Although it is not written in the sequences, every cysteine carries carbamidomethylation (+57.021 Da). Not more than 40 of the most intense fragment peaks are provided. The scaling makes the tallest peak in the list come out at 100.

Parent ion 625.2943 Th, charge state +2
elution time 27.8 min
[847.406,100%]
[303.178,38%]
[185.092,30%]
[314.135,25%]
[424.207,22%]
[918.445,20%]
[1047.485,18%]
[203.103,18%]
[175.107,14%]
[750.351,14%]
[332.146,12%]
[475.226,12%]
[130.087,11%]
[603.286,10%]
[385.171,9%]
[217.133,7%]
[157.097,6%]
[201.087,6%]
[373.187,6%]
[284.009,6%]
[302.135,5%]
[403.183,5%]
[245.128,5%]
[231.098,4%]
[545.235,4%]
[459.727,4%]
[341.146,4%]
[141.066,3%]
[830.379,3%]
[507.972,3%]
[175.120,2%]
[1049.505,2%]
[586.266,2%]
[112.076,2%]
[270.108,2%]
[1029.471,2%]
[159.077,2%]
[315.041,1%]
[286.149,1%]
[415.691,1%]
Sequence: TTEAPFQGDQR
Posterior probability: 99%
PTMs: none
Molecular formula: C52H80N16O20
Error: +0.5 ppm
Intensity explained: 90%
Source protein: Interferon regulatory factor 9 (IRF9, Q00978)
Residues: 196-206
Organism: Homo sapiens
Residues the ladder does not order: G8-D9
Assigned peaks:
[847.406,100%] y7
[303.178,38%] y2
[185.092,30%] b2-H2O
[314.135,25%] b3-H2O
[424.207,22%] y7²⁺
[918.445,20%] y8
[1047.485,18%] y9
[203.103,18%] b2
[175.107,14%] a2
[750.351,14%] y6
[332.146,12%] b3
[475.226,12%] y4
[130.087,11%] none
[603.286,10%] y5
[385.171,9%] b4-H2O
[217.133,7%] int PF-CO
[157.097,6%] none
[201.087,6%] int EA
[373.187,6%] int PFQ
[284.009,6%] none
[302.135,5%] int TEA
[403.183,5%] b4
[245.128,5%] int PF
[231.098,4%] int TE
[545.235,4%] int PFQGD
[459.727,4%] y8²⁺
[341.146,4%] none
[141.066,3%] none
[830.379,3%] y7-NH3
[507.972,3%] none
[175.120,2%] y1
[1049.505,2%] none
[586.266,2%] none
[112.076,2%] none
[270.108,2%] none
[1029.471,2%] y9-H2O
[159.077,2%] none
[315.041,1%] none
[286.149,1%] y2-NH3
[415.691,1%] y7-NH3²⁺

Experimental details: organism=Homo sapiens. The technique used to fragment the peptides was HCD.